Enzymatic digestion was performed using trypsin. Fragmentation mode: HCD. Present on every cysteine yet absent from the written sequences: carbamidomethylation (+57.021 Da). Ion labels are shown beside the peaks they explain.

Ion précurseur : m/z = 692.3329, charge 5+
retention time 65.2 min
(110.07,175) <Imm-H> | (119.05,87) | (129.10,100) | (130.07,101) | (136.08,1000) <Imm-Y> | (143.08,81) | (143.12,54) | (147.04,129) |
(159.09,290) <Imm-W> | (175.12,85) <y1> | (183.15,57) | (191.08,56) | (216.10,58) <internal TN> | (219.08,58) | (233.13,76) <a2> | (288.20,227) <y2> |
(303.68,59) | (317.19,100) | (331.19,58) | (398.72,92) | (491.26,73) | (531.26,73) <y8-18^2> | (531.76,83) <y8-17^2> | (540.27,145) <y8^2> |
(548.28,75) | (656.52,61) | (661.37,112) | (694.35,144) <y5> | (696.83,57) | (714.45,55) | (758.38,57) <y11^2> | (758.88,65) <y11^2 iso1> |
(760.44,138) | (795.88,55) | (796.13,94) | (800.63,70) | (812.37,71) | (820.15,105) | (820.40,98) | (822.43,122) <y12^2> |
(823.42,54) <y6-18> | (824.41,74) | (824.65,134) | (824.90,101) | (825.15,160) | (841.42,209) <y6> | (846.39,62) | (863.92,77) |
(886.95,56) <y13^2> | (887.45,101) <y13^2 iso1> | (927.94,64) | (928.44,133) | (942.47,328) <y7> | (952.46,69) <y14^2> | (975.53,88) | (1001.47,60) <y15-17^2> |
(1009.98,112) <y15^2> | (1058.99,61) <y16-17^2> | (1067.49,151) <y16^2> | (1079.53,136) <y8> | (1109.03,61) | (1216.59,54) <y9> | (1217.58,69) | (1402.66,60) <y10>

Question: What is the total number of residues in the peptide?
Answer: 27 amino acid residues.

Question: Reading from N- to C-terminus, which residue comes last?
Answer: Arginine, R.

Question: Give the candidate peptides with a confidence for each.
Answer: YPIEHGIITNWDDMEKIWHHTFYNELR, 98%